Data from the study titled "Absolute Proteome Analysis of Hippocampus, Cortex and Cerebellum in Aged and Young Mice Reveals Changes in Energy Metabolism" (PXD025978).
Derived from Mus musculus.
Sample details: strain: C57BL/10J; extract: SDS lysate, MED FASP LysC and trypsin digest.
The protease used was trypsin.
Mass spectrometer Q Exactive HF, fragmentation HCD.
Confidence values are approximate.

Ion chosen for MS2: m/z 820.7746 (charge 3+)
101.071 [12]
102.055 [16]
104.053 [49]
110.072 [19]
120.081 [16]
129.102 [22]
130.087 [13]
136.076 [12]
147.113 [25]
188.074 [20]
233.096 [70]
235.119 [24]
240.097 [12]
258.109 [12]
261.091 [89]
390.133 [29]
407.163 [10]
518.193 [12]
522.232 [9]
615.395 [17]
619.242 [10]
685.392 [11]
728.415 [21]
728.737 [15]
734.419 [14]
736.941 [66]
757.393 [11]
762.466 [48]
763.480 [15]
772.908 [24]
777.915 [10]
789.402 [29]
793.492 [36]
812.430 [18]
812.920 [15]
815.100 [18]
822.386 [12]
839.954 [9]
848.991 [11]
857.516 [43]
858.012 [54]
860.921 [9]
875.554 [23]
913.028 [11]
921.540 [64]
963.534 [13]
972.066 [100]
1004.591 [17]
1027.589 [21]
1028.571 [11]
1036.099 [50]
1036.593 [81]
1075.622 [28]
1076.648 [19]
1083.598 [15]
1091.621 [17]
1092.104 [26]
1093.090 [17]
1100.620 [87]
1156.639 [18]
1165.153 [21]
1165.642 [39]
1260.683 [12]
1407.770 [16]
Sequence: MEEQTQQIRLQAEIFQARLK - almost certain
Mods: none | Molecular formula: C106H178N32O33S | Precursor error: +2.6 ppm | Intensity explained: 73% | Bond coverage: 14 of 19 | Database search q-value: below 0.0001 | Species: Mus musculus | Order taken from the database: R9-Q11, Q16-L19
What each peak is: 972.066 y16^2, 261.091 b2, 1100.620 y18^2, 1036.593 y17^2 isotope, 233.096 a2, 736.941 y12^2, 921.540 y15^2, 858.012 y14^2 isotope, 1036.099 y17^2, 104.053 immonium M, 762.466 y6, 857.516 y14^2, 793.492 y13^2, 390.133 b3, 1075.622 y9, 1092.104 y18-17^2, 147.113 y1, 875.554 y7, 129.102 y1-18, 1165.153 y19^2, 1027.589 y17-17^2, 1156.639 y19-17^2, 815.100 precursor-17^3, 1091.621 y18-18^2, 1004.591 y8, 615.395 y5, 120.081 immonium F, 102.055 immonium E, 130.087 y1-17, 518.193 b4, 240.097 internal EQ-18, 101.071 immonium Q, 258.109 internal EQ, 913.028 y15-17^2, 848.991 y14-17^2, 619.242 b5